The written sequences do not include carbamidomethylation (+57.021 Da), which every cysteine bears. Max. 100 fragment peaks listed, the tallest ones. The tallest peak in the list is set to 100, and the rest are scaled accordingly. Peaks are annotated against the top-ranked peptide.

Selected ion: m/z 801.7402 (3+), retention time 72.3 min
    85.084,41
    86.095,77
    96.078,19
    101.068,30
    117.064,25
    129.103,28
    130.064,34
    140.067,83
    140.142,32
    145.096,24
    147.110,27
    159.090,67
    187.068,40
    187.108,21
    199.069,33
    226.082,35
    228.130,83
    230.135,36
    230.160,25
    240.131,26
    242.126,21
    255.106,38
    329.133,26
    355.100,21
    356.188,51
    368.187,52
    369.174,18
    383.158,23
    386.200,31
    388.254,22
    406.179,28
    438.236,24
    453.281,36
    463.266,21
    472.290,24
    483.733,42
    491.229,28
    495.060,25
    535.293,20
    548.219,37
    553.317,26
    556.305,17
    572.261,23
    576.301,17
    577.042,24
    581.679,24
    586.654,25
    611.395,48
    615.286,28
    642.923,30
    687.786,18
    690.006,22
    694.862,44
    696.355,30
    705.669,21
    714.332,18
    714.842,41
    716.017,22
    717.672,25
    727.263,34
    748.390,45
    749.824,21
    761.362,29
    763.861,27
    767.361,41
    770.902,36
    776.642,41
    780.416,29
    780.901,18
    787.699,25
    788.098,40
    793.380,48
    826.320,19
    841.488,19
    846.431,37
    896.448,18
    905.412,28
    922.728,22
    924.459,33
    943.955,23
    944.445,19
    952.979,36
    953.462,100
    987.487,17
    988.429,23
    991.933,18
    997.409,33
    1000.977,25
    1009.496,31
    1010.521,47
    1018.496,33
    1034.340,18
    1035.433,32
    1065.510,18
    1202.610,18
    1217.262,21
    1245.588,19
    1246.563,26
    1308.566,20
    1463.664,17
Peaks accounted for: imm L/I = 86.095 | imm Q = 101.068 | a2 = 117.064 | b3-H2O = 240.131 | b4-H2O = 368.187 | b4-NH3 = 369.174 | b4 = 386.200 | b6 = 556.305 | y5 = 576.301 | b8-H2O = 696.355 | y21^3 = 716.017 | y14^2 = 767.361 | y8 = 905.412 | y18^2 = 924.459 | y19-H2O^2 = 943.955 | y19-NH3^2 = 944.445 | y19^2 = 952.979 | y20-NH3^2 = 1000.977 | y20^2 = 1009.496 | y9 = 1018.496
Interpretation: GSLQLGGTGVDGTLELDDVASDKR (90%)
Formula: C99H167N29O40; Calculated monoisotopic mass: 2402.1925 Da; Precursor mass error: +2.6 ppm; Backbone bonds with an ion: 8 of 23; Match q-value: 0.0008; Order not fixed by the main ion series: G1-L3, G7-V10, D11-E15, D17-V19, A20-R24

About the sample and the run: In terms of species, the sample is from Haloferax mediterranei ATCC 33500. The study characterises the membrane proteome of the haloarchaeon Haloferax mediterranei grown anaerobically with nitrate (denitrifying conditions). Membranes were solubilised with Triton X-100 into micelles, which were enriched for denitrification enzymes by two anion-exchange chromatography steps, and the crude extract and eluates were analysed by LC-MS/MS. Sample conditions: strain: R-4 (ATCC 33500); material: membrane fraction (detergent micelles); genotype: wild type; treatment: anaerobic with 50 mM nitrate (denitrifying); time: 6 days anaerobic incubation; medium: 20% salt water with 0.5% yeast extract; extract: Triton X-100 solubilised membrane proteins; method: reversed-phase peptide LC, positive ESI QTOF, Auto MS/MS. Cleaved with trypsin. The data were collected using CID fragmentation.